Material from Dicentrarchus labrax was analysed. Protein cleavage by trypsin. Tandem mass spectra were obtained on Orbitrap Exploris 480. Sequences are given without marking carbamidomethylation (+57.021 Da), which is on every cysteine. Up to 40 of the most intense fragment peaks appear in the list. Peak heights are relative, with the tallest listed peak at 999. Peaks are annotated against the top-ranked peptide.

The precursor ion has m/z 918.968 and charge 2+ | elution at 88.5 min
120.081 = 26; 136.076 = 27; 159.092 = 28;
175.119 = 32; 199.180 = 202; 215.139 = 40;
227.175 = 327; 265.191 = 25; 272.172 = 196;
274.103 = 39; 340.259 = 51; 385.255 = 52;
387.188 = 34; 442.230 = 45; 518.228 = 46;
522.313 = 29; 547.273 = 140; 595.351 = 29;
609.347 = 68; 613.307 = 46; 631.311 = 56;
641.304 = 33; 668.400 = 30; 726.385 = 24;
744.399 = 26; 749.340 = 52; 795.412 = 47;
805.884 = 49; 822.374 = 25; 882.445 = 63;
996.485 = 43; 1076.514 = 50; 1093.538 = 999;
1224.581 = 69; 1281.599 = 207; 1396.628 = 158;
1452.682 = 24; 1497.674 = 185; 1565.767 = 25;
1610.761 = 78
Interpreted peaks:
175.119 y1 +R
272.172 y2 +P
385.255 y3 +L
522.313 y4 +H
609.347 y5 +S
795.412 y7 +GE
882.445 y8 +S
996.485 y9 +N
1093.538 y10 +P
547.273 y10²⁺
1224.581 y11 +M
1281.599 y12 +G
641.304 y12²⁺
1396.628 y13 +D
1497.674 y14 +T
749.340 y14²⁺
1610.761 y15 +L
805.884 y15²⁺
227.175 b2 +IL
340.259 b3 +L
744.399 b7
1452.682 b14
1565.767 b15 +L
1076.514 y10-NH3
595.351 b6-H2O
726.385 b7-H2O
199.180 a2
215.139 LT internal
274.103 TDG internal
387.188 LTDG internal
First choice: ILLTDGMPNSGESHLPR - 0.99
Monoisotopic mass: 1835.9200 Da
Cleavages seen: 14 of 16
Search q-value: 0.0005
Precursor neutral mass: 1835.921 Da
Specificity: one end was not made by the enzyme
Residues the ladder does not order: G11-E12